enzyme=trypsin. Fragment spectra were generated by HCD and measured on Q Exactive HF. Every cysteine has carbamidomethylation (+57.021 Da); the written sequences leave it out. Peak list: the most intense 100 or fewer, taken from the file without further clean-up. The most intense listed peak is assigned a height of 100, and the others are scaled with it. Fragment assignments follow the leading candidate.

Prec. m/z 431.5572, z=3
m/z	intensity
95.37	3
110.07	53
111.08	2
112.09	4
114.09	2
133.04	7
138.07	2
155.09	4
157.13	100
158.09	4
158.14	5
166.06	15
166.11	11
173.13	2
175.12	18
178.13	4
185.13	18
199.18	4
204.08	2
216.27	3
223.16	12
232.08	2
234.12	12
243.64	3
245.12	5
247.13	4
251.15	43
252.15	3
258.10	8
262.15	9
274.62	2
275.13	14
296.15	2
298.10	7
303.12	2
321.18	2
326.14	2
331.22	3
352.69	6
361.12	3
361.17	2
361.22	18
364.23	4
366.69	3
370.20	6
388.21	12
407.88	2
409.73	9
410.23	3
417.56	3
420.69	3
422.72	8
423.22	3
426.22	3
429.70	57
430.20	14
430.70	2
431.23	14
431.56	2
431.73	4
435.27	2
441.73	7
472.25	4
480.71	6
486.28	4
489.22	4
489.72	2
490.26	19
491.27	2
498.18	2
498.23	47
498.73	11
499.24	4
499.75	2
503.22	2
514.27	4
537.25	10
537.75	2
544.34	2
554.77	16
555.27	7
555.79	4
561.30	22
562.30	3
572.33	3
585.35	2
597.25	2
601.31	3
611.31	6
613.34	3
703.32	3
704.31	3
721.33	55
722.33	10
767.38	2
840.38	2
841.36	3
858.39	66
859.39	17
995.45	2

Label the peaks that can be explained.
y1: 175.12
y2: 262.15
y3: 361.22
y4: 490.26
y5: 561.30
y6: 721.33
y6²⁺: 361.17
y7: 858.39
y7²⁺: 429.70
y8: 995.45
y8²⁺: 498.23
y9²⁺: 554.77
y10²⁺: 611.31
y10³⁺: 407.88
b2: 185.13
b4: 435.27
b5: 572.33
b6²⁺: 366.69
y1-NH3: 158.09
y2-NH3: 245.12
y4-H2O: 472.25
y6-H2O: 703.32
y6-NH3: 704.31
y7-H2O: 840.38
y7-NH3: 841.36
y7-H2O²⁺: 420.69
y8-H2O²⁺: 489.22
a2: 157.13
a5: 544.34
prec³⁺: 431.56
internal-CA-CO: 204.08
internal-LH-CO: 223.16
internal-CA: 232.08
internal-HH-CO: 247.13
internal-LH: 251.15
internal-HH: 275.13
internal-HC: 298.10
internal-CAE: 361.12
internal-ILH: 364.23
internal-LHH: 388.21
internal-HCAE: 498.18
Imm-H: 110.07
Imm-R-NH3: 112.09
Imm-C(cam): 133.04
Imm-H+i: 111.08
a2+i: 158.14
internal-LH+i: 252.15
y7²⁺+i: 430.20
y7²⁺+2i: 430.70
y8-H2O²⁺+i: 489.72
y4+i: 491.27
y8²⁺+i: 498.73
y9²⁺+i: 555.27
y5+i: 562.30
y6+i: 722.33
y7+i: 859.39

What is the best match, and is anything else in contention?
AILHHCAEVSR
Reliability: 0.99
Alternatives: n/a